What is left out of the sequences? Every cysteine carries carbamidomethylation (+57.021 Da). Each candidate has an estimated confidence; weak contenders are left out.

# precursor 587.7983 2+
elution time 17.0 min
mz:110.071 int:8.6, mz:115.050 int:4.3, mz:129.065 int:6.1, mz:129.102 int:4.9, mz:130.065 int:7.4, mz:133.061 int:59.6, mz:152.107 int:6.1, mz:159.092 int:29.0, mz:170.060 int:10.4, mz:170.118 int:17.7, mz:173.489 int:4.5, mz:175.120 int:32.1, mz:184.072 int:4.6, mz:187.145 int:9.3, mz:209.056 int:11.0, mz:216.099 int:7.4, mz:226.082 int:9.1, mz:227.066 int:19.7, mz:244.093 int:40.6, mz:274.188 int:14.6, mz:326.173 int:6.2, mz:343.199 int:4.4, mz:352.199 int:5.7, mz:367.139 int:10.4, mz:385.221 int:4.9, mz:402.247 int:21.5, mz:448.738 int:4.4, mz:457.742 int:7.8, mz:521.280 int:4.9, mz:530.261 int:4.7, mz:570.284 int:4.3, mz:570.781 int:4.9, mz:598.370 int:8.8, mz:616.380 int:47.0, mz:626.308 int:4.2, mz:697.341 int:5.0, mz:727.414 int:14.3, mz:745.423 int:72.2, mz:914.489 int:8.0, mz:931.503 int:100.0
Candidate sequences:
* DQWEK(+86.04)QVR | probable, 90%
PTMs: hydroxyisobutyrylation on K5 | Precursor error: +3.6 ppm | Cleavages seen: 6 of 7 | From protein: Catenin alpha-2 (Ctnna2, Q61301) | Residues: 487-494 | Organism: Mus musculus | Neutral mass: 1173.582 Da
Fragment matches: 159.092 [W immonium] | 175.120 [y1] | 216.099 [a2] | 226.082 [b2-H2O] | 227.066 [b2-NH3] | 244.093 [b2] | 274.188 [y2] | 343.199 [internal K(+86.04)Q] | 385.221 [y3-NH3] | 402.247 [y3] | 457.742 [y6-NH3++] | 521.280 [y7-H2O++] | 530.261 [internal WEK(+86.04)] | 598.370 [y4-H2O] | 616.380 [y4] | 727.414 [y5-H2O] | 745.423 [y5] | 931.503 [y6]

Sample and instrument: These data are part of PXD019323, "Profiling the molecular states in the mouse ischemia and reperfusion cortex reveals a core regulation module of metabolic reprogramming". The sample originates from Mus musculus. The sample was digested using trypsin. The instrument in this experiment was Q Exactive Plus; ions were fragmented by HCD.